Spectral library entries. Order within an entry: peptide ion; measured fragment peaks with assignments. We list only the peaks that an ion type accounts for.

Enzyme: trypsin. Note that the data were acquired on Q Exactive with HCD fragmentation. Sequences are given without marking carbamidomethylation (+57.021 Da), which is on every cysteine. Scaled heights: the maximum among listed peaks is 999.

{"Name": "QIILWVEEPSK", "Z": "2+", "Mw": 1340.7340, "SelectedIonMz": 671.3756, "mz_values": [101.072, 102.055, 129.103, 130.086, 147.113, 159.092, 214.155, 224.138, 234.145, 242.150, 313.188, 331.198, 337.225, 338.209, 355.235, 442.231, 450.310, 451.291, 460.241, 589.280, 662.371, 662.871, 688.354, 874.432, 987.522, 1100.606], "intensity_values": [516, 230, 541, 325, 666, 663, 918, 392, 130, 771, 121, 999, 222, 286, 268, 177, 134, 85, 220, 377, 319, 378, 629, 935, 745, 542], "ann": ["a1", "imm E", "y1-H2O", "y1-NH3", "y1", "imm W", "a2", "b2-H2O", "y2", "b2", "y3-H2O", "y3", "b3-H2O", "b3-NH3", "b3", "y4-H2O", "b4-H2O", "b4-NH3", "y4", "y5", "precursor-H2O++", "precursor-H2O++ 13C", "y6", "y7", "y8", "y9"]}
Reliability: very high, 99%

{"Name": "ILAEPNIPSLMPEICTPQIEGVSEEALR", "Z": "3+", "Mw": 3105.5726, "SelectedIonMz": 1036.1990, "mz_values": [104.053, 175.119, 199.108, 199.181, 201.088, 212.103, 226.119, 227.102, 227.175, 280.165, 298.139, 298.176, 298.213, 316.151, 325.188, 339.203, 340.187, 359.240, 427.256, 429.217, 468.247, 488.287, 500.218, 525.267, 601.264, 617.328, 638.352, 664.347, 704.358, 714.876, 715.384, 723.447, 751.436, 803.427, 860.448, 964.478, 989.491, 1048.613, 1102.575, 1230.630, 1327.689, 1588.768, 1927.950], "intensity_values": [72, 184, 114, 137, 69, 225, 381, 410, 216, 77, 120, 135, 118, 129, 327, 202, 258, 100, 141, 132, 107, 98, 117, 125, 111, 83, 217, 451, 412, 88, 131, 76, 532, 91, 517, 152, 548, 128, 315, 86, 999, 151, 71], "ann": ["imm M", "y1", "int. TP", "a2", "int. AE", "int. PN", "int. PQ", "int. EP", "b2", "int. IPS-H2O", "int. AEP", "int. IPS", "b3", "int. VSE", "int. PNI", "int. PQI", "int. PEI", "y3", "b4", "int. PSLM", "int. PQIE", "y4", "int. PEIC", "int. PQIEG", "int. PEICT", "y5", "b6", "y12++", "y6", "y13++", "y13++ 13C", "a7", "b7", "y7", "y8", "y17++", "y9", "b10", "y10", "y11", "y12", "y14", "y17"]}
Reliability: very high, 99%

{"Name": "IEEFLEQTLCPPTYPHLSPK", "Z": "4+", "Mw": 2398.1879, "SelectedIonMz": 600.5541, "mz_values": [101.071, 102.055, 120.081, 129.103, 133.043, 136.076, 147.113, 215.139, 243.134, 244.165, 331.196, 372.179, 519.246, 520.285, 559.798, 568.809, 632.333, 640.317, 648.822, 649.322, 678.399, 696.358, 841.451, 942.504, 972.469, 1039.559, 1136.607], "intensity_values": [119, 171, 999, 67, 290, 61, 145, 180, 200, 192, 119, 78, 123, 187, 31, 735, 102, 61, 57, 89, 188, 143, 71, 80, 68, 288, 188], "ann": ["imm Q", "imm E", "imm F", "y1-H2O", "imm C(cam)", "imm Y", "y1", "a2", "b2", "y2", "y3", "b3", "b4", "y9++", "y10-H2O++", "y10++", "b5", "y11-NH3++", "y11++", "y11++ 13C", "y6", "y12-H2O++", "y7", "y8", "b8-H2O", "y9", "y10"]}
Reliability: very high, 99%